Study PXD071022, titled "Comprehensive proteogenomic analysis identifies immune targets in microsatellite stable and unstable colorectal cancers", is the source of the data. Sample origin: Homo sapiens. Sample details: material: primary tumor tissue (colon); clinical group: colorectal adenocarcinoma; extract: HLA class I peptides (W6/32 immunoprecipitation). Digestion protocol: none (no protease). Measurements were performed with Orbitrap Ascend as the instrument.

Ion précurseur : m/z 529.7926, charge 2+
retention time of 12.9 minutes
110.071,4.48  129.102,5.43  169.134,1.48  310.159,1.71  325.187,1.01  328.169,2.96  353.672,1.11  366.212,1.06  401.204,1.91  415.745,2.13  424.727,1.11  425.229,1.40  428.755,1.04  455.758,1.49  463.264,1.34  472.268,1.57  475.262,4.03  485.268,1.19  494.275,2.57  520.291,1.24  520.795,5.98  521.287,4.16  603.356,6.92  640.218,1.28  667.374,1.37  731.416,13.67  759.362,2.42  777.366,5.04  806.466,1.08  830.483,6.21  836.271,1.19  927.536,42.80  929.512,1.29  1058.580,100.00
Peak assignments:
mz,ion
310.16,b(3)-18
325.19,internal PVQ
328.17,b(3)
366.21,y(6)^2
415.75,y(7)^2
455.76,y(8)-17^2
475.26,y(4)
485.27,b(8)^2
603.36,y(5)
731.42,y(6)
830.48,y(7)
927.54,y(8)
1058.58,parent
Matches: {"MPVQKQTRA": 0.99}
Modifications: none
Chemical formula: C44H79N15O13S
Monoisotopic mass: 1057.5702 Da
Explained intensity: 79%
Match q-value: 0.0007
Precursor neutral mass: 1057.571 Da
Residues the ladder does not order: Q6-R8